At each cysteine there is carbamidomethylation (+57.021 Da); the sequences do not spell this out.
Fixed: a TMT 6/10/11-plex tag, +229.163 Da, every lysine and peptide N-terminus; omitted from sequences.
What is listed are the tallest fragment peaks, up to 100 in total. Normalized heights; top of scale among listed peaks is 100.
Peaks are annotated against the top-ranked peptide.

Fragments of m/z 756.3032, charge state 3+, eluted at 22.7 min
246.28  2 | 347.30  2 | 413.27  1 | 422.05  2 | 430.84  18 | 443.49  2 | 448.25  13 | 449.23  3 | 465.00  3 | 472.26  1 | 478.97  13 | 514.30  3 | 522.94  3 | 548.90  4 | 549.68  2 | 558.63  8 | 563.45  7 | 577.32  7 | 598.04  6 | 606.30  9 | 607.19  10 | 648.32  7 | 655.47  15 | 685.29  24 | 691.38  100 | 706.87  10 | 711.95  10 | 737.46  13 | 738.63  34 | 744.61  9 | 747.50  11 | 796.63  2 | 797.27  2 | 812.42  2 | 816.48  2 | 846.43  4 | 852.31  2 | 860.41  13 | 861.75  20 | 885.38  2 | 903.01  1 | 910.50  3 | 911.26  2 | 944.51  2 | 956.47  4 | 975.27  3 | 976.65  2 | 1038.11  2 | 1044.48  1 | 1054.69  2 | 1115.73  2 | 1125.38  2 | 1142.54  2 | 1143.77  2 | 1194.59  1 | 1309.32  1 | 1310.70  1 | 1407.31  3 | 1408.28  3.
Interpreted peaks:
* 861.75 = b14-H3PO4++
* 430.84 = y8++
* 655.47 = b10-H3PO4++
* 478.97 = b7-H3PO4++ or y9-H2O++
* 860.41 = y8
* 448.25 = y4
* 607.19 = y11++
* 558.63 = y11-H3PO4++
* 648.32 = y6
* 577.32 = y5
* 956.47 = b7-H3PO4
* 975.27 = y9
* 522.94 = y10-H3PO4++
* 910.50 = b14++
* 449.23 = y4 isotope
* 1407.31 = b10
* 347.30 = y3
* 1142.54 = y10
* 885.38 = b6-H3PO4
* 1044.48 = y10-H3PO4
* 1194.59 = b9-H3PO4
Potential peptides:
1) LEDNDS[Phospho]AAS[Phospho]DPDAETTAR (prob. 99%)
Modifications: phosphorylation on S6 and phosphorylation on S9; Chemical formula: C81[13C]4H138N23[15N]O44P2; Error: -0.0 ppm; Backbone bonds with an ion: 8 of 17; From protein: Centrosomal protein of 41 kDa (CEP41, Q9BYV8); Residues: 91-108; Measured neutral mass: 2265.888 Da; Order not fixed by the main ion series: L1-A7, P11-D12, T16-R18

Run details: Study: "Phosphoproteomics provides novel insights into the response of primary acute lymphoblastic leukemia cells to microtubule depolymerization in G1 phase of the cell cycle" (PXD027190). The biological source of the sample is Homo sapiens. The study asks which protein expression and phosphorylation changes follow microtubule depolymerization by vincristine in G1-phase primary acute lymphoblastic leukemia cells. Elutriated G1 cells were treated with vehicle or vincristine for 12 h, with or without palbociclib pretreatment to block death induction, in biological triplicate and measured by TMT-multiplexed phosphoproteomics and total proteomics. Recorded for this sample: strain: ALL-5 primary acute lymphoblastic leukemia cells; material: cells (G1 phase, elutriated); health: acute lymphoblastic leukemia; medium: Iscove's Modified Dulbecco's Medium with supplements; extract: phosphopeptide enriched (TiO2 and Fe-NTA). Proteins were cut into peptides with trypsin. Data acquired on Orbitrap Fusion Lumos. Fragment m/z values are accurate only to about 0.5.